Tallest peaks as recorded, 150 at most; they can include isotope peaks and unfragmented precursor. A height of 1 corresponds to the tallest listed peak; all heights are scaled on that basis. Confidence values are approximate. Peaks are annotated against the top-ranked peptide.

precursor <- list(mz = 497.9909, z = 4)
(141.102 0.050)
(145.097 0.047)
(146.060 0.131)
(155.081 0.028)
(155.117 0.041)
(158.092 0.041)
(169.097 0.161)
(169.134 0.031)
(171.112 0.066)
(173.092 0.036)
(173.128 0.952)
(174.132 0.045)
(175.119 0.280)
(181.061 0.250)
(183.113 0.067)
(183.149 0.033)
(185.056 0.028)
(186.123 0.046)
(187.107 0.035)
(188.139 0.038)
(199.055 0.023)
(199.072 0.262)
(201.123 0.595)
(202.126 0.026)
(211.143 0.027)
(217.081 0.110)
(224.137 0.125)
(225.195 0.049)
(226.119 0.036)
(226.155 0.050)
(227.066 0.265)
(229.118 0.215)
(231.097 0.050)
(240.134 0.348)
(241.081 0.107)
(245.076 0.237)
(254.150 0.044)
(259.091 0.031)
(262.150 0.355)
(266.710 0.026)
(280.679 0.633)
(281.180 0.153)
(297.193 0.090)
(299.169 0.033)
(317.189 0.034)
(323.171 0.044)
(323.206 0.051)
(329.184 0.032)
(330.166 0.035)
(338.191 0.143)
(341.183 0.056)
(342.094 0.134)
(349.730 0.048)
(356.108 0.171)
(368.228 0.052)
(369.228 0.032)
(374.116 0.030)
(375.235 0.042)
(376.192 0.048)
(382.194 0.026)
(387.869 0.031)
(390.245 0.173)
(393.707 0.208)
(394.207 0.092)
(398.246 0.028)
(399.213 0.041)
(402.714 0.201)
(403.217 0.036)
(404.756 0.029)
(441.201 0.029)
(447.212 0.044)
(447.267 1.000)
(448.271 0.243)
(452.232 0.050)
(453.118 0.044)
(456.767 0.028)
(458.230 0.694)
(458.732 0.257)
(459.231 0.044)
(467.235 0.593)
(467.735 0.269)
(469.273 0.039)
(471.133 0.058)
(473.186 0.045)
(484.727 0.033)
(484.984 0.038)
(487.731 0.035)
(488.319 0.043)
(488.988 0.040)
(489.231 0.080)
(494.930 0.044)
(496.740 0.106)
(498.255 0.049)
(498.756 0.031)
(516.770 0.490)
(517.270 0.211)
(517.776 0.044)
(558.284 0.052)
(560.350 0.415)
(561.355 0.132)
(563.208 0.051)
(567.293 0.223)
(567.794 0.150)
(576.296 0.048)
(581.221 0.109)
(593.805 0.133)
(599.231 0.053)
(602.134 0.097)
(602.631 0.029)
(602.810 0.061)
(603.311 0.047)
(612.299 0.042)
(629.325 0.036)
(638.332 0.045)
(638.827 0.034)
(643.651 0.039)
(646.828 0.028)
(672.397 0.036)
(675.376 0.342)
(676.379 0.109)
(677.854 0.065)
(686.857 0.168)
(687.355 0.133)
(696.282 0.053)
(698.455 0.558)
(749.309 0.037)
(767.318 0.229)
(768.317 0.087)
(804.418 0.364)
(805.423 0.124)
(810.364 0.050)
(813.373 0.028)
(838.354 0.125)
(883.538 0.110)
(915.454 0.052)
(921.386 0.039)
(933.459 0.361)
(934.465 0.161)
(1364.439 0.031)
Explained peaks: 175.119 [y(1)+ +R], 262.150 [y(2)+ +S], 390.245 [y(3)+ +K], 447.267 [y(4)+ +G], 224.137 [y(4)++], 560.350 [y(5)+ +I], 280.679 [y(5)++], 675.376 [y(6)+ +D], 338.191 [y(6)++], 804.418 [y(7)+ +E], 402.714 [y(7)++], 933.459 [y(8)+ +E], 467.235 [y(8)++], 516.770 [y(9)++ +V], 567.293 [y(10)++ +T], 602.810 [y(11)++ +A], 638.332 [y(12)++ +A], 686.857 [y(13)++ +P], 245.076 [b(2)+ +ED], 158.092 [y(1)-NH3+], 329.184 [y(6)-H2O++], 393.707 [y(7)-H2O++], 915.454 [y(8)-H2O+], 458.230 [y(8)-H2O++], 558.284 [y(10)-H2O++], 593.805 [y(11)-H2O++], 629.325 [y(12)-H2O++], 677.854 [y(13)-H2O++], 227.066 [b(2)-H2O+], 342.094 [b(3)-H2O+], 471.133 [b(4)-H2O+], 599.231 [b(5)-H2O+], 696.282 [b(6)-H2O+], 767.318 [b(7)-H2O+], 838.354 [b(8)-H2O+], 217.081 [a(2)+], 141.102 [int PA-CO], 145.097 [int AT-CO], 155.081 [int AT-H2O], 169.097 [int PA], 171.112 [int IG], 173.092 [int AT], 173.128 [int TV-CO], 183.113 [int TV-H2O], 186.123 [int GK], 201.123 [int TV], 226.155 [int KP], 229.118 [int VE], 231.097 [int EE-CO], 240.134 [int PAA], 241.081 [int EE-H2O], 259.091 [int EE], 297.193 [int KPA], 330.166 [int TVE], 341.183 [int PAAT], 356.108 [int EED-H2O], 368.228 [int KPAA], 374.116 [int EED], 473.186 [int VEED], 174.132 [int TV-CO 13C], 202.126 [int TV 13C], 281.180 [y(5)++ 13C], 394.207 [y(7)-H2O++ 13C], 403.217 [y(7)++ 13C], 448.271 [y(4)+ 13C], 458.732 [y(8)-H2O++ 13C], 459.231 [y(8)-H2O++ 13C2], 467.735 [y(8)++ 13C], 517.270 [y(9)++ 13C], 517.776 [y(9)++ 13C2], 561.355 [y(5)+ 13C], 567.794 [y(10)++ 13C], 603.311 [y(11)++ 13C], 676.379 [y(6)+ 13C], 687.355 [y(13)++ 13C], 768.317 [b(7)-H2O+ 13C], 805.423 [y(7)+ 13C], 934.465 [y(8)+ 13C]
Possible sequences:
1) EDDEKPAATVEEDIGKSR (99%)
Modifications: none | Calculated monoisotopic mass: 1987.9334 Da | Mass error: +0.5 ppm | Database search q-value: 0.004 | Source protein: Histidine kinase/HSP90-like ATPase domain-containing protein (TRIADDRAFT_64388, B3SC78) | Location: 6-23 | Measured neutral mass: 1987.934 Da | Termini: one end was not made by the enzyme | Residues the ladder does not order: E1-D2, D3-K5

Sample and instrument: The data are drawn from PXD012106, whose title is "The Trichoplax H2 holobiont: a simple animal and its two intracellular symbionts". Species sampled: Trichoplax sp. H2. Sample conditions: material: whole animals. Protein cleavage by trypsin. Setup: Q Exactive, HCD.